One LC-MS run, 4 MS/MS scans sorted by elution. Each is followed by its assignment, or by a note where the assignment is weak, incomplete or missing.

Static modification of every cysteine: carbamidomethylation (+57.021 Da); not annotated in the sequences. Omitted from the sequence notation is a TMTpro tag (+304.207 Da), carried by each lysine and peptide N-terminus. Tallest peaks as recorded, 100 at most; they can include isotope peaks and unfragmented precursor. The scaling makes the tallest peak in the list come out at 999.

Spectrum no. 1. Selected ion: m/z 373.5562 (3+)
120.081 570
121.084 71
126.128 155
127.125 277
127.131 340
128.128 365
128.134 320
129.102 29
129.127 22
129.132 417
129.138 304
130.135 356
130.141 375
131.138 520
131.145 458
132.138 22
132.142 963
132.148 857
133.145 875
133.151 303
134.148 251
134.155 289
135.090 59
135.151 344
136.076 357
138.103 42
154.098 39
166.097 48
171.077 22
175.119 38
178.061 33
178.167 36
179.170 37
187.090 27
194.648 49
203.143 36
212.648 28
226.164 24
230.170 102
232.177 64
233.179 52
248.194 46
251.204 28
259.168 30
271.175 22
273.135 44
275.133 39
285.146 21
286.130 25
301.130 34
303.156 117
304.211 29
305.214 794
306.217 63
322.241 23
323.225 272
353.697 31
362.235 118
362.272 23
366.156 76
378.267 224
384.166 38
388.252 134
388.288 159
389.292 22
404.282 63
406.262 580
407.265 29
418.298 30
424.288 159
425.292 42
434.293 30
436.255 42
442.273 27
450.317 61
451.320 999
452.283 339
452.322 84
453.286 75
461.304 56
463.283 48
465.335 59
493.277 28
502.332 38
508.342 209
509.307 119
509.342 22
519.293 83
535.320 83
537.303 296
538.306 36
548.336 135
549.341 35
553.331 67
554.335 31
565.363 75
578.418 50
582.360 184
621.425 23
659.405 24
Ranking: unidentified
Measured neutral mass: 1117.647 Da

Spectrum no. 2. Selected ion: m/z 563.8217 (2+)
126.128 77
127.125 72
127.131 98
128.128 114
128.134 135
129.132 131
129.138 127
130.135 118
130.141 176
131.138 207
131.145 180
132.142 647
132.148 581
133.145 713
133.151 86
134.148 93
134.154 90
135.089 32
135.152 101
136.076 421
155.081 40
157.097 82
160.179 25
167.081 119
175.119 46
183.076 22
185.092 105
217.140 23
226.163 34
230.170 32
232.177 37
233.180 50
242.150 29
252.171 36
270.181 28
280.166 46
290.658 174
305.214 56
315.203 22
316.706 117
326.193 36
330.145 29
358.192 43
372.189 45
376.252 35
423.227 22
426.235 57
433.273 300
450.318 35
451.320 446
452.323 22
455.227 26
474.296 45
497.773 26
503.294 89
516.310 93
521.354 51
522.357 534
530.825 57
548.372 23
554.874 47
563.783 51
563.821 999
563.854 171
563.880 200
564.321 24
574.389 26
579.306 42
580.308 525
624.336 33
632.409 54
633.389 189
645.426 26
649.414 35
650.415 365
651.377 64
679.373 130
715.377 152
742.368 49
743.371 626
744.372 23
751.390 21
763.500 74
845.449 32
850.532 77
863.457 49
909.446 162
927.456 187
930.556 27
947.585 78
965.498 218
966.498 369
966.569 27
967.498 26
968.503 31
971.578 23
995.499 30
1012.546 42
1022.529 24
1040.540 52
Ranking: {"AVVACFR": "30%"}
Measured neutral mass: 1125.629 Da
Identified fragments:
m/z 126.128: reporter
m/z 127.125: reporter
m/z 127.131: reporter
m/z 128.128: reporter
m/z 128.134: reporter
m/z 129.132: reporter
m/z 129.138: reporter
m/z 130.135: reporter
m/z 130.141: reporter
m/z 131.138: reporter
m/z 131.145: reporter
m/z 132.142: reporter
m/z 132.148: reporter
m/z 133.145: reporter
m/z 133.151: reporter
m/z 134.148: reporter
m/z 134.154: reporter
m/z 135.152: reporter
m/z 175.119: y1
m/z 305.214: intact tag
m/z 376.252: b1
m/z 563.821: prec++
m/z 564.321: prec++ iso1
m/z 574.389: b3
m/z 645.426: b4
m/z 751.390: y6

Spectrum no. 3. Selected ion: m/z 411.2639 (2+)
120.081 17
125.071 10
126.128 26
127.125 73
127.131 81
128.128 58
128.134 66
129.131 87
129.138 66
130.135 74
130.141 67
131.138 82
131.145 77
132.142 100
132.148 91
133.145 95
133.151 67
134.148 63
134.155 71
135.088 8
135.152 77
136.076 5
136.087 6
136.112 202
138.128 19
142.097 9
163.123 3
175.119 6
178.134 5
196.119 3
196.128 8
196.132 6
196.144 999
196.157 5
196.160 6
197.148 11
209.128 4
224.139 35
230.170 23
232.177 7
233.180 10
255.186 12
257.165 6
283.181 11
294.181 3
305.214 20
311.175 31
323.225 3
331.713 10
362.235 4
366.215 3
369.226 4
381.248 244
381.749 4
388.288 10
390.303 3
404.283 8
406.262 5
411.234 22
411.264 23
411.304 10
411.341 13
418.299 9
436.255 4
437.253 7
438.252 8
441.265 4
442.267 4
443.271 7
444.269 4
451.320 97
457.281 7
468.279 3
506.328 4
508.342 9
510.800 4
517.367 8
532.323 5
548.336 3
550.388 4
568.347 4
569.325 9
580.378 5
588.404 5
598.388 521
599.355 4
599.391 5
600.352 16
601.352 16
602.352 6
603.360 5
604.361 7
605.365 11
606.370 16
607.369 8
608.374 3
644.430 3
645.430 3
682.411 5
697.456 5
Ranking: none found
Measured neutral mass: 820.513 Da

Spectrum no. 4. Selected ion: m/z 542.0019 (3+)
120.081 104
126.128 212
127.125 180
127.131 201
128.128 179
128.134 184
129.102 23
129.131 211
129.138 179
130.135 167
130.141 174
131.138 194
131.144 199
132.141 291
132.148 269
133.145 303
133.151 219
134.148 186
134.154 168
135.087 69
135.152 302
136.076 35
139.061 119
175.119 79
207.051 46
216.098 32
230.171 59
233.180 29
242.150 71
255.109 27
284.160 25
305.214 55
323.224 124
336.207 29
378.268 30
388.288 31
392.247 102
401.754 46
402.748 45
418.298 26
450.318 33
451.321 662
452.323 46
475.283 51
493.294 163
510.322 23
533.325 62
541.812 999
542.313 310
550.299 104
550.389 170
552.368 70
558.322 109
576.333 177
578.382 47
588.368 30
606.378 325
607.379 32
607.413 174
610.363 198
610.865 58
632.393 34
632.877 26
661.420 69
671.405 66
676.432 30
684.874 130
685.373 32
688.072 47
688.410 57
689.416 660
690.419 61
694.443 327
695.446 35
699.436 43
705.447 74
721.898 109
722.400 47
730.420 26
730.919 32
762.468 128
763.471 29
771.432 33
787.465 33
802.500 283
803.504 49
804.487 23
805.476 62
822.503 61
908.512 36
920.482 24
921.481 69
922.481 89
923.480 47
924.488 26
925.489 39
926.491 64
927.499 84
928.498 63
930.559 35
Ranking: {"SPSLLQSGVK": "99%"}
Molecular formula: C60[13C]14H128N14[15N]4O21; Organism: Mus musculus; Measured neutral mass: 1622.984 Da
Identified fragments:
m/z 126.128: reporter
m/z 127.125: reporter
m/z 127.131: reporter
m/z 128.128: reporter
m/z 128.134: reporter
m/z 129.131: reporter
m/z 129.138: reporter
m/z 130.135: reporter
m/z 130.141: reporter
m/z 131.138: reporter
m/z 131.144: reporter
m/z 132.141: reporter
m/z 132.148: reporter
m/z 133.145: reporter
m/z 133.151: reporter
m/z 134.148: reporter
m/z 134.154: reporter
m/z 135.152: reporter
m/z 216.098: internal QS
m/z 242.150: internal LQ
m/z 305.214: intact tag
m/z 392.247: b1
m/z 402.748: y5-H2O++
m/z 451.321: y1
m/z 452.323: y1 iso1
m/z 550.389: y2
m/z 558.322: b3-H2O
m/z 576.333: b3
m/z 607.413: y3
m/z 661.420: a4
m/z 671.405: b4-H2O
m/z 676.432: y4-H2O
m/z 689.416: b4
m/z 690.419: b4 iso1
m/z 694.443: y4
m/z 695.446: y4 iso1
m/z 802.500: b5
m/z 803.504: b5 iso1
m/z 804.487: y5-H2O
m/z 805.476: y5-NH3
m/z 822.503: y5
m/z 930.559: b6

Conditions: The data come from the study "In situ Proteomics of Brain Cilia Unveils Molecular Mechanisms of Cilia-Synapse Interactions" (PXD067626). Source species: Mus musculus. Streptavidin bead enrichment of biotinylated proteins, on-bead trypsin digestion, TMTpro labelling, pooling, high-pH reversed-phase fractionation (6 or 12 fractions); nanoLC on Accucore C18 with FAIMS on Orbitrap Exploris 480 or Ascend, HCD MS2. Conditions of this sample: extract: streptavidin-enriched biotinylated proteins; fraction: fraction 9. Proteins were cut into peptides with trypsin. MS2 fragmentation method: HCD.